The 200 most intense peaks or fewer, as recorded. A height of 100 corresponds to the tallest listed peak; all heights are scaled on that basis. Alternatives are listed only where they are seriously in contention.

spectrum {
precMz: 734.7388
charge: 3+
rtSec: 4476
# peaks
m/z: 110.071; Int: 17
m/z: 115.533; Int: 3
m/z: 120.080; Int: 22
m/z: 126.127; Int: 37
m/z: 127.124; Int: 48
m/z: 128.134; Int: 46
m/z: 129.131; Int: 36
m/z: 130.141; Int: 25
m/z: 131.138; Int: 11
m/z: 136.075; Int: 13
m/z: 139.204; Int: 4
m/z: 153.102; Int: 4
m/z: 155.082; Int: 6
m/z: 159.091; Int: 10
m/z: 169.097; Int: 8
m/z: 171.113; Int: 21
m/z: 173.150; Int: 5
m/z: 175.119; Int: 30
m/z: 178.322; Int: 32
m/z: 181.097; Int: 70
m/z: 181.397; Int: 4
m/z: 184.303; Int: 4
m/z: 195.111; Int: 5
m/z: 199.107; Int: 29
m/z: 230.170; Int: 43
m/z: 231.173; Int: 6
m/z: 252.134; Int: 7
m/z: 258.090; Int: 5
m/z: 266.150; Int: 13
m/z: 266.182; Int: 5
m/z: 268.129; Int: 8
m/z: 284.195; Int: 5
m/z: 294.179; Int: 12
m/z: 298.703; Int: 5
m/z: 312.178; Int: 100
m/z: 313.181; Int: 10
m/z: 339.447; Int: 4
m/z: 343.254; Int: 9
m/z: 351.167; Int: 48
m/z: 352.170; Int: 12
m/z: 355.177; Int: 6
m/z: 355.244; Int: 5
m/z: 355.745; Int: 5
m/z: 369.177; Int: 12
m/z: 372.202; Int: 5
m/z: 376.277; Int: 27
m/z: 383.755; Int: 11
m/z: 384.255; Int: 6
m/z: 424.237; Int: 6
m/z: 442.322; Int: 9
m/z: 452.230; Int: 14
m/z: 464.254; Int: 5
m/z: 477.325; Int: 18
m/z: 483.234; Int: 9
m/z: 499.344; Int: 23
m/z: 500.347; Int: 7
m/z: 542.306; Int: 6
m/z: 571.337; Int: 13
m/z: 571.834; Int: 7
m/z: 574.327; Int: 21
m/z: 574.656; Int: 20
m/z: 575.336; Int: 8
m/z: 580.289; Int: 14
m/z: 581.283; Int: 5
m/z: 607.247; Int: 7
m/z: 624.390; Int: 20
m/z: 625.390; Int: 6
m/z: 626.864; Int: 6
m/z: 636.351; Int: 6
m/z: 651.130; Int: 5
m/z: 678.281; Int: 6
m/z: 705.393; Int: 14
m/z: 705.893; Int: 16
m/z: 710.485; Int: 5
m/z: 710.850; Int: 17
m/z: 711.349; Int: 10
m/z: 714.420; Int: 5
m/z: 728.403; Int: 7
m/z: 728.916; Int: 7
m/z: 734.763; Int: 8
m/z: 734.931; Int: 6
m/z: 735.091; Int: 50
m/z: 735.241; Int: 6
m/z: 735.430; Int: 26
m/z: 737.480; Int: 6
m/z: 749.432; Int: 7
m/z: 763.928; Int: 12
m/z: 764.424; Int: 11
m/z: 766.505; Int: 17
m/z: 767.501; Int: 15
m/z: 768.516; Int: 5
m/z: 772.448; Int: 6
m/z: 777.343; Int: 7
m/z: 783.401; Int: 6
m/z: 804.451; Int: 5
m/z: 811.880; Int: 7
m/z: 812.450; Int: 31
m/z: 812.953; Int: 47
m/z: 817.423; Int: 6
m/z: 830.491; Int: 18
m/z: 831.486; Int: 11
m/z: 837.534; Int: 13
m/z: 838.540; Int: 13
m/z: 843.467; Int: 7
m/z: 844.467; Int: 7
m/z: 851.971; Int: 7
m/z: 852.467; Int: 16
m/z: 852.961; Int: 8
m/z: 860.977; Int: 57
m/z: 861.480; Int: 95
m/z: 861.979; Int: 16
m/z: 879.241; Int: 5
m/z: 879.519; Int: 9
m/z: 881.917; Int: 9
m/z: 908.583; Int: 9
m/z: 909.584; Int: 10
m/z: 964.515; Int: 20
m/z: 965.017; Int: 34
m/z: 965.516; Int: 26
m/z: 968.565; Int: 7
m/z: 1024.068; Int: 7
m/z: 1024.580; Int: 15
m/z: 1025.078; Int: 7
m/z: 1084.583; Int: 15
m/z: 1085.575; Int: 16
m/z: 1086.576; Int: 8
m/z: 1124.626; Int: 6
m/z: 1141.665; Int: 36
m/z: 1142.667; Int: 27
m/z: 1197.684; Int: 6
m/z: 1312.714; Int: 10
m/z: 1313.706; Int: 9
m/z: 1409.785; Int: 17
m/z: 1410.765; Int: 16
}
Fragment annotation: 175.119 y1 +R, 312.178 y2 +H, 1141.665 y7, 571.337 y7^2, 728.403 y9^2 +WQ, 763.928 y10^2 +A, 812.450 y11^2 +P, 860.977 y12^2 +P, 268.129 b3 +[Acetyl]-GAP, 369.177 b4 +T, 851.971 y12-H2O^2, 852.467 y12-NH3^2, 351.167 b4-H2O, 464.254 b5-H2O, 266.150 int(PPA), 355.177 int(PAW), 452.230 int(PPAW), 483.234 int(PAWQ), 580.289 int(PPAWQ), 830.491 int(PFLK[TMT6plex]D), 110.071 H immonium, 120.080 F immonium, 159.091 W immonium, 230.170 cleaved tag, 126.127 reporter ion, 127.124 reporter ion, 128.134 reporter ion, 129.131 reporter ion, 130.141 reporter ion, 131.138 reporter ion, 231.173 cleaved tag M+1, 313.181 y2 M+1, 352.170 b4-H2O M+1, 571.834 y7^2 M+1, 764.424 y10^2 M+1, 812.953 y11^2 M+1, 852.961 y12-NH3^2 M+1, 861.480 y12^2 M+1, 861.979 y12^2 M+2, 1142.667 y7 M+1
Interpretation: [Acetyl]-GAPTLPPAWQPFLK[TMT6plex]DHR
Confidence: very strong
Chemical formula: C101[13C]4H157N26[15N]O25 | Error: -0.1 ppm | Explained intensity: 48% | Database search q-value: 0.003 | Taxon: Homo sapiens | Measured neutral mass: 2201.195 Da | Order not shown by the fragments: G1-P3, W9-Q10, P11-D15

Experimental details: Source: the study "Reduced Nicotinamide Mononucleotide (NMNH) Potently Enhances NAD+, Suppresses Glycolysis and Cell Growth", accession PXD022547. The sample under study is from Homo sapiens. Conditions of this sample: material: cultured cells. Digested with trypsin. Spectra were recorded on Orbitrap Fusion Lumos using HCD fragmentation.